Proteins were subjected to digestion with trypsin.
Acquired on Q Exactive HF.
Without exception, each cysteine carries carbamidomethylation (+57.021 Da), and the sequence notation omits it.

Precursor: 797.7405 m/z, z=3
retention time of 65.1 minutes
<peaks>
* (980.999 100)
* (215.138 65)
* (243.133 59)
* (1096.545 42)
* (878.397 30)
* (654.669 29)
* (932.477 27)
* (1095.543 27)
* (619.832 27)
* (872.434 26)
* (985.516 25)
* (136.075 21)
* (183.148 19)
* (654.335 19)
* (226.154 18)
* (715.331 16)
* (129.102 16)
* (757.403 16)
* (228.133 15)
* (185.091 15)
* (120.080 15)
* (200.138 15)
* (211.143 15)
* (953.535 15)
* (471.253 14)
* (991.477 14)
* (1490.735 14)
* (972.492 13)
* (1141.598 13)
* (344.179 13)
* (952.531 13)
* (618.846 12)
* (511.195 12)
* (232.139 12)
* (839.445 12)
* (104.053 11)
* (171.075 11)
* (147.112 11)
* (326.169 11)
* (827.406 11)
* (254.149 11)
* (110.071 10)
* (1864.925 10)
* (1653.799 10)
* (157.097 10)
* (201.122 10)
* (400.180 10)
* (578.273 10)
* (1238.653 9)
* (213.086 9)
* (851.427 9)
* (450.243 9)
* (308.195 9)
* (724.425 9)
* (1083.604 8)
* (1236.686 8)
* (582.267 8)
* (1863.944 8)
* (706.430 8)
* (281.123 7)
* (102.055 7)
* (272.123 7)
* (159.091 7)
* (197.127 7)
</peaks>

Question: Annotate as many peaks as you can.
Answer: 147.11 y1 +K | 578.27 y5 | 715.33 y6 +H | 878.40 y7 +Y | 991.48 y8 +I | 1490.74 y13 | 1653.80 y14 +Y | 827.41 y14++ | 1863.94 y16 +PL | 932.48 y16++ | 981.00 y17++ +P | 243.13 b2 +LE | 344.18 b3 +T | 129.10 y1-H2O | 281.12 y5-NH3++ | 972.49 y17-NH3++ | 326.17 b3-H2O | 215.14 a2 | 157.10 internal SP-CO | 183.15 internal PL-CO | 185.09 internal SP | 201.12 internal SL | 211.14 internal PL | 308.20 internal PPL | 102.06 imm(E) | 110.07 imm(H) | 136.08 imm(Y)

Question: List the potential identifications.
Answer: LETSPPLYGSLELIYHNSTEK
Confidence: 99%

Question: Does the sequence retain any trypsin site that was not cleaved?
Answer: No site was missed.

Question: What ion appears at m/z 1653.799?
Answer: Identity of m/z 1653.799: y14 - the last 14 residues (YGSLELIYHNSTEK), charge 1+.

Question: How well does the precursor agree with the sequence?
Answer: The m/z calculates to 797.7408, so the error is -0.4 ppm.